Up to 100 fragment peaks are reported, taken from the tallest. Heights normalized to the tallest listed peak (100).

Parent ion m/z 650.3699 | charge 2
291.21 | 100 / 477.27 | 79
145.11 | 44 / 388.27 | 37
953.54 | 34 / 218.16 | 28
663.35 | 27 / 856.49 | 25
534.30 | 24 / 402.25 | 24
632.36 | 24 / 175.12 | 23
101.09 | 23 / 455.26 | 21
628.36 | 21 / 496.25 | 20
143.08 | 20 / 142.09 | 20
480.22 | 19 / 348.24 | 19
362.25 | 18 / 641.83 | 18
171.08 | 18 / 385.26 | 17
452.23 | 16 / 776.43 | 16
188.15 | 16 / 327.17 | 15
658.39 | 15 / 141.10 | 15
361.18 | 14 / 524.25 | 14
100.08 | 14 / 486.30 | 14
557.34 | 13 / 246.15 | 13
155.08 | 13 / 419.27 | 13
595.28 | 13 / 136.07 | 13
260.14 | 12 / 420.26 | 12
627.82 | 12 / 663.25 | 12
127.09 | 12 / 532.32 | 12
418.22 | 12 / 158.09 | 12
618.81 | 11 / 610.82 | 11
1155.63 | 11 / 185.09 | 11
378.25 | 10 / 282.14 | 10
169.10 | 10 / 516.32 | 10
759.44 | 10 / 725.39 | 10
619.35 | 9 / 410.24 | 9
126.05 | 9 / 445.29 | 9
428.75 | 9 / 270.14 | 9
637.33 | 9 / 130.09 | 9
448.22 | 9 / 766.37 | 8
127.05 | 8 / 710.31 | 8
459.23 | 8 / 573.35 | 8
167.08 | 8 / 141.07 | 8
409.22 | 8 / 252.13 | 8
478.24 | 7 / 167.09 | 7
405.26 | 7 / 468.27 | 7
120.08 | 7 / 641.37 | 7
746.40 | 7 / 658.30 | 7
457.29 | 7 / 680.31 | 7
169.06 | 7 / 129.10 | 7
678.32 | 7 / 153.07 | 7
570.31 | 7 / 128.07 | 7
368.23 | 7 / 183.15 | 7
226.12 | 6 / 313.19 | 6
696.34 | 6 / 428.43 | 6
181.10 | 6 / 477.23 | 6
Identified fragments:
| m/z | ion |
|---|---|
| 175.12 | y1+ |
| 385.26 | y3+ |
| 486.30 | y4+ |
| 557.34 | y5+ |
| 658.39 | y6+ |
| 759.44 | y7+ |
| 856.49 | y8+ |
| 428.75 | y8++ |
| 953.54 | y9+ |
| 477.27 | y9++ |
| 246.15 | b1+ |
| 158.09 | y1-NH3+ |
| 368.23 | y3-NH3+ |
| 468.27 | y9-H2O++ |
| 725.39 | b6-H2O+ |
| 218.16 | a1+ |
| 641.37 | parent-H2O++ |
| 252.13 | internal ATP-H2O |
| 270.14 | internal ATP |
| 145.11 | whole tag |
Call: (+144.10)-TTPPTTATPIR (confident)
Mods: an iTRAQ 4-plex tag on the N-terminus | Elemental formula: C54[13C]3H98N15[15N]O18 | Precursor error: -4.9 ppm | Matched intensity: 27% | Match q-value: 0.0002 | Source protein: Fibronectin (FN1, P02751) | Protein positions: 2151-2161 | Taxon: Homo sapiens | Measured neutral mass: 1298.725 Da | Order not fixed by the main ion series: P9-I10

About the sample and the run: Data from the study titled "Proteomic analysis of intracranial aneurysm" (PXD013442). Sample: Homo sapiens. Recorded for this sample: material: brain vessel tissue; groups in itraq mix: control and three intracranial aneurysm subgroups (pooled). The proteins were cleaved with trypsin. Run on LTQ Orbitrap, fragmented with HCD.